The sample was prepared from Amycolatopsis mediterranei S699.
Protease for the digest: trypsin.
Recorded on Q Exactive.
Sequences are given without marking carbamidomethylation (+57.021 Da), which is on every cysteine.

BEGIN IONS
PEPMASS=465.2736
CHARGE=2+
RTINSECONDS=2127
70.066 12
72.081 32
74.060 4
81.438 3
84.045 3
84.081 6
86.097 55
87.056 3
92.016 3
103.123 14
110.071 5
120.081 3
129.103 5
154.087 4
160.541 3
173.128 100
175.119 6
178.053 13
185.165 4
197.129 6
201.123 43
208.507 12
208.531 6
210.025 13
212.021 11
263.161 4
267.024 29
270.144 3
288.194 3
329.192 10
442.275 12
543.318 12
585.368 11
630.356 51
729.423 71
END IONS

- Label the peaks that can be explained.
  173.13 → a2
729.42 → y7
86.10 → imm L/I
630.36 → y6
201.12 → b2
72.08 → imm V
543.32 → y5
70.07 → imm P
442.28 → y4
329.19 → y3
175.12 → y1
263.16 → y5-H2O^2+
74.06 → imm T

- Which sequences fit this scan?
  SIVSTLGPR, probability 0.99